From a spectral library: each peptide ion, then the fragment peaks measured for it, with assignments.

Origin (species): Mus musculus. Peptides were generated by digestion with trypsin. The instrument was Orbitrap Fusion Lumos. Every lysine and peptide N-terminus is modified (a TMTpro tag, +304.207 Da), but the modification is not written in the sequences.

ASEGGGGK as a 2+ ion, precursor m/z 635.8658
173.149 7
175.119 7
178.165 4
230.170 64
233.180 26
235.118 4
248.193 5
253.129 3
304.230 3
305.214 47 <whole tag>
348.256 32 <a1>
362.235 3
376.251 84 <b1>
388.287 15
433.272 9
451.319 32 <y1>
463.283 33 <b2>
508.341 26 <y2>
518.270 3
521.285 5
523.281 3
564.330 16 <a3>
565.362 24 <y3>
574.315 5 <b3-H2O>
577.326 4
592.325 46 <b3>
605.814 4
614.820 5
622.383 23 <y4>
633.369 5
646.341 4
649.346 20 <b4>
653.327 3
666.312 4
679.405 69 <y5>
706.368 24 <b5>
735.339 6
763.389 20 <b6>
766.446 4
808.447 24 <y6>
820.410 17 <b7>
828.441 4
835.418 4
838.423 16
878.409 4
884.436 3
886.444 8
895.478 60 <y7>
895.580 3
950.444 7
958.466 4
960.491 4
966.516 31
1023.541 9
1038.551 12
1041.559 44
1080.581 4
1091.575 6
1092.573 13
1109.587 100
1113.560 3
1143.599 5
1252.634 9
1252.721 8
How sure: secure

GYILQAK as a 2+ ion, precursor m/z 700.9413
110.071 2
136.075 2 <imm(Y)>
173.149 2
175.118 3
179.169 1
226.118 8
230.170 17
233.180 7
248.193 2
276.166 1
297.191 2
304.230 2
305.214 19 <whole tag>
323.225 2
325.185 2
335.225 1
348.256 17
362.235 8 <b1>
376.251 91
388.287 3
404.282 1
433.273 4
451.319 18 <y1>
451.354 1
473.304 2
490.330 3
497.304 7 <a2>
522.356 15 <y2>
525.298 20 <b2>
548.373 3
573.368 8
574.370 23
586.372 1
601.363 25
602.365 100
610.387 6 <a3>
633.389 4 <y3-NH3>
638.382 21 <b3>
645.425 3
650.415 11 <y3>
657.443 5
672.435 1
673.439 40
723.472 2 <a4>
751.466 17 <b4>
756.490 1
763.499 12 <y4>
768.494 3
851.529 2 <a5>
876.583 4 <y5>
879.525 13 <b5>
950.560 8 <b6>
968.572 1
1039.649 1 <y6>
1096.666 3
1171.710 3
1179.644 3
1222.709 1
1228.743 1
1239.736 6
1240.738 17
1334.765 4
1336.772 9
1383.855 2
How sure: secure

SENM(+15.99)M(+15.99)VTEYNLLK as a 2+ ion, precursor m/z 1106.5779
110.107 6
115.983 7
118.367 8
122.098 9
122.605 8
167.586 9
178.309 19
230.170 34
236.764 10
238.299 10
247.393 12
264.102 11
305.214 23 <whole tag>
305.755 11
392.246 24 <b1>
451.320 100 <y1>
521.288 16 <b2>
541.201 12
552.645 13
558.790 12
564.405 34 <y2>
635.330 21 <b3>
669.239 13
677.488 18 <y3>
782.365 20 <b4>
791.530 31 <y4>
801.412 17
865.403 18 <b5-CH4SO>
954.594 20 <y5>
964.476 18 <b6-CH4SO>
1029.574 15
1083.635 20 <y6>
1130.558 22
1184.681 25 <y7>
1194.562 21 <b8-CH4SO>
1520.748 15
1584.745 30 <b11-CH4SO>
1608.356 14
1906.974 13
1922.990 14
1924.985 19
1927.011 14
1988.002 16
1988.975 17
1990.957 12
2084.150 68
2148.131 56
How sure: secure

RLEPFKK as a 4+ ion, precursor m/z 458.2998
110.071 17
120.081 12 <imm(F)>
175.119 13
179.170 6
217.133 6
230.170 31
232.140 6
233.180 16
305.214 37 <whole tag>
345.225 6
365.698 11
388.288 21
416.262 8
418.298 16
444.289 43
451.320 41 <y1>
461.315 10 <b1>
529.380 7
542.306 8
573.417 6
629.394 6
675.447 66 <a3>
677.426 7 <int(PFK)>
686.419 38 <b3-NH3>
703.442 84 <b3>
768.454 13
883.624 18 <y2>
915.092 12
919.565 9 <a5>
947.564 11 <b5>
964.589 7
966.605 19
1030.692 22 <y3>
1127.744 69 <y4>
1236.743 6
1329.747 12
1346.774 35
1349.770 32
1355.797 13
1358.794 33
1361.811 21
1364.822 31
1367.821 20
1374.771 12
1378.767 17
1379.862 7 <b6>
1386.793 14
1389.806 14
1392.818 15
1397.877 16
1436.868 14
1442.897 8
1478.883 6
1485.901 7
1490.887 24
1507.907 91
1515.927 100
1525.972 7
1536.906 27
1598.002 8
1652.019 11
1657.032 15
1669.044 67
1698.038 11
How sure: secure